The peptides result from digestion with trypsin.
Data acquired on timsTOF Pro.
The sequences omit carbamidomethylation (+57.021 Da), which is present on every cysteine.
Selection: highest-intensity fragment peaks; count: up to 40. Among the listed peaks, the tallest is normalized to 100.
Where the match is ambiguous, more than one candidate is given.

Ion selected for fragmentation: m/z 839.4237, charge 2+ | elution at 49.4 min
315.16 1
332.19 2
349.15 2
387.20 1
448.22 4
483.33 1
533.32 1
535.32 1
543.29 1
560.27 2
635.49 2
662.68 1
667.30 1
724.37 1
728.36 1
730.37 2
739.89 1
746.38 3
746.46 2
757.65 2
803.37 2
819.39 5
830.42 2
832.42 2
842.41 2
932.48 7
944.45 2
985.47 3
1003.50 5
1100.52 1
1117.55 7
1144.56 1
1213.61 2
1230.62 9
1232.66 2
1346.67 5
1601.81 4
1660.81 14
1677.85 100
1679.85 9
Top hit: SNFVLNAISREDQGK
How sure: 99%
Modifications: none
Molecular formula: C71H116N22O25
Calculated mass: 1676.8482 Da
Precursor error: -9.1 ppm
Explained intensity: 73%
Cleavages seen: 7 of 14
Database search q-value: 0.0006
Measured neutral mass: 1676.833 Da
Order not shown by the fragments: S1-F3, S9-D12, Q13-K15
Assignments:
315.16 1 y3-NH3
332.19 2 y3
349.15 2 b3
387.20 1 unknown
448.22 4 b4
483.33 1 unknown
533.32 1 unknown
535.32 1 unknown
543.29 1 b5-H2O
560.27 2 unknown
635.49 2 unknown
662.68 1 unknown
667.30 1 unknown
724.37 1 unknown
728.36 1 b7-H2O
730.37 2 y13-NH3++
739.89 1 unknown
746.38 3 b7
746.46 2 unknown
757.65 2 unknown
803.37 2 unknown
819.39 5 y7
830.42 2 prec-H2O++
832.42 2 unknown
842.41 2 unknown
932.48 7 y8
944.45 2 unknown
985.47 3 unknown
1003.50 5 y9
1100.52 1 y10-NH3
1117.55 7 y10
1144.56 1 unknown
1213.61 2 b11-H2O
1230.62 9 y11
1232.66 2 unknown
1346.67 5 b12
1601.81 4 unknown
1660.81 14 unknown
1677.85 100 prec
1679.85 9 unknown